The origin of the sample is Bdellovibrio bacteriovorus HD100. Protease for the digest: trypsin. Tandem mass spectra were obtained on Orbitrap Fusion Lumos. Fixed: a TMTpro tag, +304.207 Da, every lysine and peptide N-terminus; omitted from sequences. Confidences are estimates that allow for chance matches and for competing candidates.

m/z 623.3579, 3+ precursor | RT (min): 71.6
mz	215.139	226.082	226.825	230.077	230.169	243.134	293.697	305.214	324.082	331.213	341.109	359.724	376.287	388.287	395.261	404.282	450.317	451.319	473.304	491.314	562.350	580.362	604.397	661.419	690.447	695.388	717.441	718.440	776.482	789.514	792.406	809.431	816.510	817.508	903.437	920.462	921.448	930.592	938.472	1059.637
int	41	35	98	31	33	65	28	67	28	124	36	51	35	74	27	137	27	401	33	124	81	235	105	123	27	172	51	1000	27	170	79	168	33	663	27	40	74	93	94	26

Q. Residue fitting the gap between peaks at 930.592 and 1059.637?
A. The gap comes to 129.045. The residue that fits is glutamate (E), residue mass 129.043.

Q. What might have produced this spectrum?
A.
  VSLGGVLENDEK (prob. 0.99)

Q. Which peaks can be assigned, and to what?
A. 451.32 (y1), 580.36 (y2), 695.39 (y3), 809.43 (y4), 938.47 (y5), 404.28 (b1), 491.31 (b2), 604.40 (b3), 661.42 (b4), 718.44 (b5), 817.51 (b6), 930.59 (b7), 1059.64 (b8), 562.35 (y2-H2O), 792.41 (y4-NH3), 920.46 (y5-H2O), 921.45 (y5-NH3), 473.30 (b2-H2O), 376.29 (a1), 690.45 (a5), 789.51 (a6), 215.14 (internal LE-CO), 230.08 (internal ND), 243.13 (internal LE), 305.21 (tag ion)

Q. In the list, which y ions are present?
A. y1, y2, y3, y4 and y5.